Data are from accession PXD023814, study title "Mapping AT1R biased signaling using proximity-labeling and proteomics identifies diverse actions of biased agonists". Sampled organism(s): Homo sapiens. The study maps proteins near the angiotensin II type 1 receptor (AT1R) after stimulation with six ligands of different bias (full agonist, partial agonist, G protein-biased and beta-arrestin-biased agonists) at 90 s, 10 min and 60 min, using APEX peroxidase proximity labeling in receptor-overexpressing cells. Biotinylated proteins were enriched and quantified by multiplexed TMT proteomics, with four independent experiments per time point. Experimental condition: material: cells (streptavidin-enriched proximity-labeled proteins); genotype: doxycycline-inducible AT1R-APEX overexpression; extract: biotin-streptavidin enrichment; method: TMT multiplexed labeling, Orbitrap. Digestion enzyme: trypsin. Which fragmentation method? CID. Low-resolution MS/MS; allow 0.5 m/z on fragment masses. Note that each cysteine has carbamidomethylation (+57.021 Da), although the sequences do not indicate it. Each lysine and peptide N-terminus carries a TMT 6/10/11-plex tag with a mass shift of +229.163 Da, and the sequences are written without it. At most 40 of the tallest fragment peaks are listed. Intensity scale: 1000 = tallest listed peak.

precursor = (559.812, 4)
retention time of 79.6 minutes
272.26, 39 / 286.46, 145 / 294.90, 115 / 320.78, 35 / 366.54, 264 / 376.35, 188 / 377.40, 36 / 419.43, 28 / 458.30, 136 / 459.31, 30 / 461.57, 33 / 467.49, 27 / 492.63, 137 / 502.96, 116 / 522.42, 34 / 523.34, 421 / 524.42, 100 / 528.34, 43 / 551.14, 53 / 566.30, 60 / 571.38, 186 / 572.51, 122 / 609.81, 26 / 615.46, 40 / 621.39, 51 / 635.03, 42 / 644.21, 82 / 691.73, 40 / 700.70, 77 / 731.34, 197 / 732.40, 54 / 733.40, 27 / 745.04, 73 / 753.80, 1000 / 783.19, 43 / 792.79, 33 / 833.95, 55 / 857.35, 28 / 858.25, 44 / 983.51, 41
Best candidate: NNLCPSGSNIISNLFK (good, 90%)
Mods: only the fixed ones
Monoisotopic mass: 2235.2087 Da
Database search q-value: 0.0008
Observed mass: 2235.219 Da
Identified fragments: [(286.46, "b3^2"), (376.35, "y1"), (377.40, "y1 13C"), (419.43, "y5^2"), (458.30, "b2"), (459.31, "b2 13C"), (523.34, "y2"), (524.42, "y2 13C"), (571.38, "b3"), (635.03, "b10-H2O^2"), (644.21, "b10^2"), (731.34, "b4"), (732.40, "b4 13C"), (753.80, "y12^2")]